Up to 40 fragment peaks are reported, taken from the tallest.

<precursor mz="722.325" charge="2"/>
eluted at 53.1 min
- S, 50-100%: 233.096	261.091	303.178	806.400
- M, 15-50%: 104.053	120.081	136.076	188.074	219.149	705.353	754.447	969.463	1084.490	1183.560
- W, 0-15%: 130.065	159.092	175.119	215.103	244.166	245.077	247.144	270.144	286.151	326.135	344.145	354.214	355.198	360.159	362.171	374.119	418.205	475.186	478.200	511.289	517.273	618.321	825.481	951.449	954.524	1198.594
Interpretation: MEVDYTSTVDQR
Match probability: 0.99
Modified residues: none; Explained intensity: 73%; Cleavages seen: 10 of 11; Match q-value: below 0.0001; Protein match: 26S proteasome non-ATPase regulatory subunit 12 (psmd12, A0A8C4HCX3); Protein's organism: Dicentrarchus labrax; Neutral mass: 1442.635 Da; Order not shown by the fragments: M1-E2
Ion assignments: 104.053 = imm(M) | 136.076 = imm(Y) | 175.119 = y(1) | 215.103 = internal-VD | 233.096 = a(2) | 261.091 = b(2) | 286.151 = y(2)-17 | 303.178 = y(2) | 326.135 = internal-EVD-18 | 344.145 = internal-EVD | 360.159 = b(3) | 418.205 = y(3) | 475.186 = b(4) | 517.273 = y(4) | 618.321 = y(5) | 705.353 = y(6) | 806.400 = y(7) | 951.449 = y(8)-18 | 969.463 = y(8) | 1084.490 = y(9) | 1183.560 = y(10)

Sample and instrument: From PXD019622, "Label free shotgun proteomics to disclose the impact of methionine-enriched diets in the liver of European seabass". Species: Dicentrarchus labrax. Recorded for this sample: material: liver; time: 85 days of feeding. Peptides were generated by digestion with trypsin. Note that the instrument was Q Exactive.